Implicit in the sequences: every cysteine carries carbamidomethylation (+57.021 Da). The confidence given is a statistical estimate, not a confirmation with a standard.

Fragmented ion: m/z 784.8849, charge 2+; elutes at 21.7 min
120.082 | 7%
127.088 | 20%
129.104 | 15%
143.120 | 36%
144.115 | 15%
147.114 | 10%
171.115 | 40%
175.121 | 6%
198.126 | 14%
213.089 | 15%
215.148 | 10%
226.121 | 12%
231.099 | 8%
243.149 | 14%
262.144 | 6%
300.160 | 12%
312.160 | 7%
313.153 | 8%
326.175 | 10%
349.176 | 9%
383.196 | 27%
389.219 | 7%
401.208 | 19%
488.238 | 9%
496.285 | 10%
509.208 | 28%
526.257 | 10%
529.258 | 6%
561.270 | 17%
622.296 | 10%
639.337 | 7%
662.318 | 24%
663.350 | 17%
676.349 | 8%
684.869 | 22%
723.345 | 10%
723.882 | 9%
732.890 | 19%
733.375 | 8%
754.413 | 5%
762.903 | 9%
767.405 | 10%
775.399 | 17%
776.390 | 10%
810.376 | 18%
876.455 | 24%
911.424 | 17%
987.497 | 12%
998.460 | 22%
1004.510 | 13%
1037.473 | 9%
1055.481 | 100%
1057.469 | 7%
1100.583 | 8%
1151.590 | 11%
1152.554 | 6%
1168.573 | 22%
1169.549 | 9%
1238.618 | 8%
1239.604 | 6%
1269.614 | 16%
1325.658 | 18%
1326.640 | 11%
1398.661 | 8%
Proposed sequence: AVETLGSTSTICSDK - 99%
Modified residues: only the fixed ones | Monoisotopic mass: 1567.7400 Da | Precursor error: +9.7 ppm | Backbone bonds with an ion: 13 of 14 | Peptide ends: one end was not made by the enzyme
Assignments: 129.104 [y1-H2O]; 143.120 [a2]; 147.114 [y1]; 171.115 [b2]; 213.089 [internal-ET-H2O]; 231.099 [internal-ET]; 262.144 [y2]; 300.160 [b3]; 349.176 [y3]; 383.196 [b4-H2O]; 401.208 [b4]; 496.285 [b5-H2O]; 509.208 [y4]; 622.296 [y5]; 723.345 [y6]; 810.376 [y7]; 911.424 [y8]; 998.460 [y9]; 1037.473 [y10-H2O]; 1055.481 [y10]; 1168.573 [y11]; 1269.614 [y12]; 1398.661 [y13]

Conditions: In terms of species, the sample is from Homo sapiens. Conditions of this sample: strain: HK-2; material: cells. Proteins were subjected to digestion with trypsin. The instrument in this experiment was Q Exactive; ions were fragmented by HCD.